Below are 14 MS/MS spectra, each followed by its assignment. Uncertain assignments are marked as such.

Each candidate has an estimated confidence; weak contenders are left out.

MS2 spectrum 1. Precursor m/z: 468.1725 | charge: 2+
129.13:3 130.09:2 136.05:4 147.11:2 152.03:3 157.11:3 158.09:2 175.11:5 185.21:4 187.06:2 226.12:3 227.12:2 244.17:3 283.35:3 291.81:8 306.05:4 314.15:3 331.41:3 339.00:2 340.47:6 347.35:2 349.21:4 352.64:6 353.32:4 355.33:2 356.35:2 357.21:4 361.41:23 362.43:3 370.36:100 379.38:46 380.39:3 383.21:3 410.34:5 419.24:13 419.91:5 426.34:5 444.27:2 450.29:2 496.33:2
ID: not identified

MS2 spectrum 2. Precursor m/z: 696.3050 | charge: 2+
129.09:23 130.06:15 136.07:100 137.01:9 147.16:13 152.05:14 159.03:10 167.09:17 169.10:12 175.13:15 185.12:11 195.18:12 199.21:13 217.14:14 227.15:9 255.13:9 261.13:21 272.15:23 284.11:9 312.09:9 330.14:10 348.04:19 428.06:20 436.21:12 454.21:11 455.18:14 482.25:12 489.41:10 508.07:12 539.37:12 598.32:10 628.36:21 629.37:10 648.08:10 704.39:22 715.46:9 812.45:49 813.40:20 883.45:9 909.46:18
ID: TDVS(ph)PPSPQMPR [high]
Precursor mass error: +0.2 ppm | From protein: Calmodulin-regulated spectrin-associated protein 1 (Camsap1, A2AHC3) | Protein positions: 547-558 | Taxon: Mus musculus
Assigned peaks:
- y1, 175.13
- b2, 217.14
- y2-NH3, 255.13
- y2, 272.15
- a4, 455.18
- b5-H3PO4, 482.25
- y5, 628.36
- y5 M+1, 629.37
- y6, 715.46
- y7, 812.45
- y7 M+1, 813.40
- y8, 909.46

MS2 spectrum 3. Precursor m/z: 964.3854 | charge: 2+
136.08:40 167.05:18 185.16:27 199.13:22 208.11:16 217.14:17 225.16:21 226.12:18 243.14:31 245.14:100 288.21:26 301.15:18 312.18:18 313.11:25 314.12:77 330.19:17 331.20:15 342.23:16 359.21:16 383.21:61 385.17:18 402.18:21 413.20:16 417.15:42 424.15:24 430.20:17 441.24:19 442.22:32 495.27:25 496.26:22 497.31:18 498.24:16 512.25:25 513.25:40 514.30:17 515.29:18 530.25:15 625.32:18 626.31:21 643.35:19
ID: unidentified

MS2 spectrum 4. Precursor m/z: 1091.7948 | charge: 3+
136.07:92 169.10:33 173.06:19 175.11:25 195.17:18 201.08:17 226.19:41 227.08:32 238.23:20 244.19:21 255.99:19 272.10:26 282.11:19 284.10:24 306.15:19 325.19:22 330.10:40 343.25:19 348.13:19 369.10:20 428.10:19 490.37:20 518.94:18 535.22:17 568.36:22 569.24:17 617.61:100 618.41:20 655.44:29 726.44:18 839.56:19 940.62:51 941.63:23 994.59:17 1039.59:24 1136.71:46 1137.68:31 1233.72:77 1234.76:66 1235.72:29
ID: unidentified

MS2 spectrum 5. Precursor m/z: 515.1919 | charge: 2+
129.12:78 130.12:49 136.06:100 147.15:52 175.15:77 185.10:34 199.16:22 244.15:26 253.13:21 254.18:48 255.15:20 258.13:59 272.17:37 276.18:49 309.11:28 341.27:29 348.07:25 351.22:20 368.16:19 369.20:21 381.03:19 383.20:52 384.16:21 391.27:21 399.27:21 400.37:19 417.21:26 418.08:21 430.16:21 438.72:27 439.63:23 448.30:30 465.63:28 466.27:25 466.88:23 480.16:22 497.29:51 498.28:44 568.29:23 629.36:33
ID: SPSEGT(ph)DEK [medium]; or SPS(ph)EGTDEK [very low]; or S(ph)PSEGTDEK [very low]
These differ only in where the modification sits.
From protein: PH and SEC7 domain-containing protein 3 (Psd3, Q2PFD7) | Protein positions: 737-745 | Taxon: Mus musculus
Assigned peaks (best match):
- y1-H2O, 129.12
- y1, 147.15
- b2, 185.10
- a3, 244.15
- b3-H2O, 254.18
- b3, 272.17
- y2, 276.18
- b4-H2O, 383.20
- y3, 391.27
- parent-H3PO4++, 466.27
- y5, 629.36

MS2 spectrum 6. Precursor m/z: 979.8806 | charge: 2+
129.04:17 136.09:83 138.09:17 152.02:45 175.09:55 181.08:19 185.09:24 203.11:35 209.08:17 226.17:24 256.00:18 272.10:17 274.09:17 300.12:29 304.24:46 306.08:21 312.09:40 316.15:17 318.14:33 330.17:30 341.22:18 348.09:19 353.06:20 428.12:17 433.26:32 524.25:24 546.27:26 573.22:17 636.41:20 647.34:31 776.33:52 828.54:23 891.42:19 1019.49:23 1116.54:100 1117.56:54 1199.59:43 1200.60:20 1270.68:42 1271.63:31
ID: DSDDSAAT(ph)PQDETIEER [high]
Precursor mass error: +2.1 ppm | From protein: Triple functional domain protein (Trio, Q0KL02) | Protein positions: 1817-1833 | Taxon: Mus musculus
Assigned peaks:
- a2 or y1, 175.09
- b2-H2O, 185.09
- b2, 203.11
- b3-H2O, 300.12
- y2, 304.24
- b3, 318.14
- y3, 433.26
- y4, 546.27
- b6-H2O, 573.22
- y5, 647.34
- y6, 776.33
- y7, 891.42
- y8, 1019.49
- y9, 1116.54
- y9 M+1, 1117.56
- y10-H3PO4, 1199.59
- y10-H3PO4 M+1, 1200.60
- y11-H3PO4, 1270.68
- y11-H3PO4 M+1, 1271.63

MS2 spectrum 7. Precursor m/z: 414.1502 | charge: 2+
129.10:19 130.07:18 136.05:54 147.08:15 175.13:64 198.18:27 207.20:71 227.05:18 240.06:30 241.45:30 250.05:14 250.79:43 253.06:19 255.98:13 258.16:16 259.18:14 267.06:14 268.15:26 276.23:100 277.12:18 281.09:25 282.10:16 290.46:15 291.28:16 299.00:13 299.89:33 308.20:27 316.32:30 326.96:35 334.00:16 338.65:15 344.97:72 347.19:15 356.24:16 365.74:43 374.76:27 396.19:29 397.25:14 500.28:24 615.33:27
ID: DPDS(ph)SAR [low]; or DPDSS(ph)AR [very low]
These differ only in where the modification sits.
Assigned peaks (best match):
- y1, 175.13
- y4++, 250.79
- y4, 500.28
- y5, 615.33

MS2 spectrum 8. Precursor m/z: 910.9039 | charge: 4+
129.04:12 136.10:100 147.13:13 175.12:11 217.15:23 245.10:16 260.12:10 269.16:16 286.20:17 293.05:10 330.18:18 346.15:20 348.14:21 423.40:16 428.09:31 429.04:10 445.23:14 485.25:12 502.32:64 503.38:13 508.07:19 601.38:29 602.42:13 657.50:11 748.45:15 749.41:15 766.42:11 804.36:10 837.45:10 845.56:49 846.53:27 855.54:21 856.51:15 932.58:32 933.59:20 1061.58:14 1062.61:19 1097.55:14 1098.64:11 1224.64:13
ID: unknown

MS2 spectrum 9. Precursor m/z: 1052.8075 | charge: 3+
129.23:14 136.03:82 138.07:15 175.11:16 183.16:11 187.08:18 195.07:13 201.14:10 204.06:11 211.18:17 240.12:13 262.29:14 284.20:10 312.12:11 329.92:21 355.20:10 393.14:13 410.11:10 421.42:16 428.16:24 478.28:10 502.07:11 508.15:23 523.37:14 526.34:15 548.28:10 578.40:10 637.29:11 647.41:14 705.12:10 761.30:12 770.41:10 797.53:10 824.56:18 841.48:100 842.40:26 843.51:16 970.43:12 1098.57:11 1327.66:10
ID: no reliable match

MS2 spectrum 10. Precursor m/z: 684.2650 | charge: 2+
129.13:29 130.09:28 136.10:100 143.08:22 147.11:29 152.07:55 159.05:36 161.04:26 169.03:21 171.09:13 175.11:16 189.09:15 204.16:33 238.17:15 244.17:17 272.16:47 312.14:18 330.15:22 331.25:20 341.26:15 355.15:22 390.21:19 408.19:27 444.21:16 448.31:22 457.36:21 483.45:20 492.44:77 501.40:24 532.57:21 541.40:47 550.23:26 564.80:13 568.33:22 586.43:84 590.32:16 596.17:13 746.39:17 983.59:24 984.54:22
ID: KSASSAS(ph)GNS(ph)SPK [very low]; or KS(ph)ASSAS(ph)GNSSPK [very low]; or KS(ph)ASSASGNS(ph)SPK [very low]; or KS(ph)ASS(ph)ASGNSSPK [very low]
These differ only in where the modification sits.
Assigned peaks (best match):
- y1-H2O, 129.13
- y1, 147.11
- y2, 244.17
- b5-NH3, 444.21
- y10-H3PO4++, 492.44
- y10++, 541.40

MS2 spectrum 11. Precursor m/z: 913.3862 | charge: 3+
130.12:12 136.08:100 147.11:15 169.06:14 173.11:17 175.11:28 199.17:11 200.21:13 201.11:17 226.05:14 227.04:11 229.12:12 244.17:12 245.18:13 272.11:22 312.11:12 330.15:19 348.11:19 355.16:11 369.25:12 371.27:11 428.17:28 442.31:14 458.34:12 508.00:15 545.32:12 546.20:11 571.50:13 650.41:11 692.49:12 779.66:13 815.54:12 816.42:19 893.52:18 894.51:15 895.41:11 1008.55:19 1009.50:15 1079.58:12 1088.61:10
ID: not identified

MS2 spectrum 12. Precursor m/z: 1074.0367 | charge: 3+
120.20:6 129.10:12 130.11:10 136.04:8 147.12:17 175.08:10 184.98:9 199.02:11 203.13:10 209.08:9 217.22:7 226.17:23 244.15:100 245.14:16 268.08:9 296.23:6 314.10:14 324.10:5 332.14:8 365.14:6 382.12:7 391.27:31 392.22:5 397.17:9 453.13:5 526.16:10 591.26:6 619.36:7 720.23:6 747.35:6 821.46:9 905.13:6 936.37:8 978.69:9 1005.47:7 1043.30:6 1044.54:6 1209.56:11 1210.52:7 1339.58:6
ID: DSENS(ph)S(ph)EEEFFDAHEGFS(ph)DSDEVFPK [low]; or DS(ph)ENSS(ph)EEEFFDAHEGFS(ph)DSDEVFPK [very low]; or DS(ph)ENS(ph)SEEEFFDAHEGFS(ph)DSDEVFPK [very low]
These differ only in where the modification sits.
From protein: Membrane-associated phosphatidylinositol transfer protein 1 (Pitpnm1, O35954) | Protein positions: 341-366 | Taxon: Mus musculus
Assigned peaks (best match):
- Imm-F, 120.20
- y1-H2O, 129.10
- y1, 147.12
- a2, 175.08
- b2-H2O, 184.98
- b2, 203.13
- y2-H2O, 226.17
- y2, 244.15
- b3-H2O, 314.10
- b3, 332.14
- y3, 391.27
- y3 M+1, 392.22
- y5, 619.36
- y7, 821.46
- y16-H3PO4++, 905.13
- y8, 936.37
- y17-H3PO4++, 978.69
- y9-H3PO4, 1005.47
- y18-H3PO4++, 1043.30
- y11-H3PO4, 1209.56
- y11-H3PO4 M+1, 1210.52

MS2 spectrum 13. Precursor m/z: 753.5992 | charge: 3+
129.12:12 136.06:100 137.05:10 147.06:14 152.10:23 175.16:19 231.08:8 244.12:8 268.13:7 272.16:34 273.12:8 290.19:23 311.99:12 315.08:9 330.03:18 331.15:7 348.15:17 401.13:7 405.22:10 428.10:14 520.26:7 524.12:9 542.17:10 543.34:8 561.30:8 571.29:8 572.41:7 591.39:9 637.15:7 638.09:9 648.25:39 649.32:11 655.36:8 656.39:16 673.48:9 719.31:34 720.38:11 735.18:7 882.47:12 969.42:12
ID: DDTSAASSDSDS(ph)ASYAGADDDR [very low]; or DDTSAASSDS(ph)DSASYAGADDDR [very low]; or DDTSAAS(ph)SDSDSASYAGADDDR [very low]; or DDTSAASS(ph)DSDSASYAGADDDR [very low]
These differ only in where the modification sits.
From protein: NAC-alpha domain-containing protein 1 (Nacad, Q5SWP3) | Protein positions: 459-480 | Taxon: Mus musculus
Assigned peaks (best match):
- Imm-Y, 136.06
- y1, 175.16
- b2, 231.08
- y2-H2O, 272.16
- y2, 290.19
- b4-H2O, 401.13
- y3, 405.22
- y4, 520.26
- b6, 561.30
- y5, 591.39
- y6 or b7, 648.25
- y13-H3PO4++, 656.39
- y7, 719.31
- y7 M+1, 720.38
- b8, 735.18
- y8, 882.47
- y9, 969.42

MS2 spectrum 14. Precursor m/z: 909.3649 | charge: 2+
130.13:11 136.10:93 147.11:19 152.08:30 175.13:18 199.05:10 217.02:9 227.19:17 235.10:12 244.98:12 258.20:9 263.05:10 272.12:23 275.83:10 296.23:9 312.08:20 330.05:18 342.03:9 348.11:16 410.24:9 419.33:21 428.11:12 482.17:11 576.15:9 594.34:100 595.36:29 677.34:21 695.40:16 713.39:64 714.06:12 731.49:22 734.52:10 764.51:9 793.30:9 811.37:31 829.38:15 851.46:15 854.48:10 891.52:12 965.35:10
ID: EDFDSTSSSS(ph)TPPQPR [low]; or EDFDSTSSSST(ph)PPQPR [very low]; or EDFDSTSSS(ph)STPPQPR [very low]
These differ only in where the modification sits.
Assigned peaks (best match):
- y1, 175.13
- a2, 217.02
- b2-H2O, 227.19
- b2, 244.98
- y2, 272.12
- b5-H2O, 576.15
- y5 or b5, 594.34
- b6-H2O or y6-H2O, 677.34
- y6 or b6, 695.40
- y13++, 714.06
- y7-H3PO4, 764.51
- y8-H3PO4, 851.46

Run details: In terms of species, the sample is from Mus musculus. Spectra from Orbitrap Fusion Lumos. Fragment masses are of low resolution, good to about 0.5 m/z.